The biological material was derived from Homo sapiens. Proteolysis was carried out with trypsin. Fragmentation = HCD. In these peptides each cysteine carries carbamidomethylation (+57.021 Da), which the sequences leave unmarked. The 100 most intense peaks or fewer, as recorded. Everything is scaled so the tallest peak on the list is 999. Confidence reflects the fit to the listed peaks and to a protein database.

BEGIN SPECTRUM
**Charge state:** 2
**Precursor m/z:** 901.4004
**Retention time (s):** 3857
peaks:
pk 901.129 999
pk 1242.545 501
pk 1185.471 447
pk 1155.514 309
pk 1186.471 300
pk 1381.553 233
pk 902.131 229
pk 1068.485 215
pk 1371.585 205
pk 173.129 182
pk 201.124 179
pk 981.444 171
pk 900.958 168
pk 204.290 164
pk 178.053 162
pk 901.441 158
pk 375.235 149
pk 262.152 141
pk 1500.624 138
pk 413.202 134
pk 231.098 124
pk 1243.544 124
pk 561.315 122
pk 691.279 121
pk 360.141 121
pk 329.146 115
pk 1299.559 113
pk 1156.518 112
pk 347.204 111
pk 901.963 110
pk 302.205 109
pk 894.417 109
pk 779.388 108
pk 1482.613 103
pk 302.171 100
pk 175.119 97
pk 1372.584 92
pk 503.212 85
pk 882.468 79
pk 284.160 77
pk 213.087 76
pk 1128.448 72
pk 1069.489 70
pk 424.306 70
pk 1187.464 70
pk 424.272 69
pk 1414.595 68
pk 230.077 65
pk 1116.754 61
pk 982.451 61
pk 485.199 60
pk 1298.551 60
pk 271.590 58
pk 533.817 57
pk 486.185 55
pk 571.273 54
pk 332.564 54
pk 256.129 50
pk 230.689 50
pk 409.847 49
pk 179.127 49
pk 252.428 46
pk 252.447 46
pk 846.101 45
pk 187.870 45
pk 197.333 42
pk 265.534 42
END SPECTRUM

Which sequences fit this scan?
SLTEESSSSDSMWLSR
Confidence: 99%
Other contenders: none

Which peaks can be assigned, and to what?
ion	m/z
a2	173.129
y1	175.119
b2	201.124
internal TE-18	213.087
internal TE	231.098
y2	262.152
b3-18	284.160
b3	302.171
internal TEE	360.141
y3	375.235
b4-18	413.202
y4	561.315
y6	779.388
y7	894.417
y8	981.444
y8+i	982.451
y9	1068.485
y9+i	1069.489
y10	1155.514
y10+i	1156.518
y11	1242.545
y11+i	1243.544
y12	1371.585
y12+i	1372.584
y13-18	1482.613
y13	1500.624

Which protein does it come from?
Cohesin subunit SA-2 (STAG2, Q8N3U4), residues 1091 to 1106.

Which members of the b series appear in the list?
b2 and b3.

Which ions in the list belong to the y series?
y1, y2, y3, y4, y6, y7, y8, y9, y10, y11, y12 and y13.